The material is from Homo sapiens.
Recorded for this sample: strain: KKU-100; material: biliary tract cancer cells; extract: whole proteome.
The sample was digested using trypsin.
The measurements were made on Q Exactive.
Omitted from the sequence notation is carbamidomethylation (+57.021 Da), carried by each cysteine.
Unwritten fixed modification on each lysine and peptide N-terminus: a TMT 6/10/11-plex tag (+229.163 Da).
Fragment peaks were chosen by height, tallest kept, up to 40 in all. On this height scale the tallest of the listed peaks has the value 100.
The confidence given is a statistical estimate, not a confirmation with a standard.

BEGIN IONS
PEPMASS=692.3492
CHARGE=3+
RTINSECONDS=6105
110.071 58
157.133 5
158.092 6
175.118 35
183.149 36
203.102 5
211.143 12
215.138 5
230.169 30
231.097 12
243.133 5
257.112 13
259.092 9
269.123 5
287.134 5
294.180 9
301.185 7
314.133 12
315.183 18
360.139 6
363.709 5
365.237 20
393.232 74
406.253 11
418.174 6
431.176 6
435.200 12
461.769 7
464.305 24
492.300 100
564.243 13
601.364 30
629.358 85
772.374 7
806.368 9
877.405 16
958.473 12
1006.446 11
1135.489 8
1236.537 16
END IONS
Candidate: YVHPLTEEAIEEMER, 99%
Calculated monoisotopic mass: 2074.0244 Da
Mass error: +0.7 ppm
Backbone bonds with an ion: 12 of 14
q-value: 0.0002
From protein: Ferrochelatase, mitochondrial (FECH, P22830)
Organism: Homo sapiens
Stretches of unproven order: I10-E11, M13-E14
Fragment assignments:
y1 175.118
y3 435.200
y4 564.243
y6 806.368
y7 877.405
y8 1006.446
y9 1135.489
y10 1236.537
b1 393.232
b2 492.300
b3 629.358
b3(2+) 315.183
b4(2+) 363.709
y1-17 158.092
y2-17 287.134
y3-17 418.174
b6-18(2+) 461.769
a1 365.237
a2 464.305
a3 601.364
int PL-28 183.149
int TE-28 203.102
int PL 211.143
int LT 215.138
int TE 231.097
int IE 243.133
int EE 259.092
int TEE 360.139
int TEEA 431.176
imm. H 110.071
cleaved tag 230.169